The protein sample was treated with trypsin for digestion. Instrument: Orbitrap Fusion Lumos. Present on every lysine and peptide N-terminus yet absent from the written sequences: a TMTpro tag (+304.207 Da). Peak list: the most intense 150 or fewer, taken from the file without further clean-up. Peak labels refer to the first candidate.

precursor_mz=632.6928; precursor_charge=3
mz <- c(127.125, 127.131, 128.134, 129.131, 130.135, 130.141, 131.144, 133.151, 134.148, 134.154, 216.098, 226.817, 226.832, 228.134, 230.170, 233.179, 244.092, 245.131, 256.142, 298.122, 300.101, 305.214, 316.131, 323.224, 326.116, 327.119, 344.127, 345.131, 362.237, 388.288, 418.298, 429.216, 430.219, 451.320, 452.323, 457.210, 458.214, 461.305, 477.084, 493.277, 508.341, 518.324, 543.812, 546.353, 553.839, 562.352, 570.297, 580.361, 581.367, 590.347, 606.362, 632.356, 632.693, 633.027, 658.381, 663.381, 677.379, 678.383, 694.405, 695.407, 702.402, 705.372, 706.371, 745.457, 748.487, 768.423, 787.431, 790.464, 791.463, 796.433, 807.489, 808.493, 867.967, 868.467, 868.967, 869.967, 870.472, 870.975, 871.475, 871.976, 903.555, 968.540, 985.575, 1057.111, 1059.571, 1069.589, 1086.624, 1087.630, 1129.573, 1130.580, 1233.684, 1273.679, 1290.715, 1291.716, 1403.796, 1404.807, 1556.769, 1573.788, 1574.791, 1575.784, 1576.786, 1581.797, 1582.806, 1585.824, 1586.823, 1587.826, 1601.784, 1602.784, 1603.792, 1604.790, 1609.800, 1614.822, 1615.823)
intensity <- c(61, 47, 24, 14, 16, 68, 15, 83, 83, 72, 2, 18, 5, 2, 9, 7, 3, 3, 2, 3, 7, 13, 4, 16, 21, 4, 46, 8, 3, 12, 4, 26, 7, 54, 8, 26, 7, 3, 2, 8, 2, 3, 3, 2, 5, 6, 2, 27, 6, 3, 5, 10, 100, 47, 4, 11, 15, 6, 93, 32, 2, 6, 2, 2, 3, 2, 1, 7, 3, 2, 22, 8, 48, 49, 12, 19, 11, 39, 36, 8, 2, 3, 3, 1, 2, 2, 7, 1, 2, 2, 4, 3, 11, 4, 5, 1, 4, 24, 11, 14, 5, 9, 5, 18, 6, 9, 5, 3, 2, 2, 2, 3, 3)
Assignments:
ion	m/z
y6	985.575
y7	1086.624
y7(2+)	543.812
y8	1233.684
y9	1290.715
y10	1403.796
y10(2+)	702.402
b1	362.237
b2	493.277
b3	606.362
b4	663.381
y6-17	968.540
y7-17	1069.589
y9-17	1273.679
precursor(3+)	632.693
intact tag	305.214
reporter	127.125
reporter	127.131
reporter	128.134
reporter	129.131
reporter	130.135
reporter	130.141
reporter	131.144
reporter	133.151
reporter	134.148
reporter	134.154
precursor(3+) 13C	633.027
y7 13C	1087.630
y9 13C	1291.716
y10 13C	1404.807
Possible sequences:
* GMLGFTGTYKGR: fairly high, 90%
Modified residues: only the fixed ones; Precursor error: -1.0 ppm; Share of listed intensity explained: 43%; Bonds covered: 6 of 11; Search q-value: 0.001; Observed mass: 1895.057 Da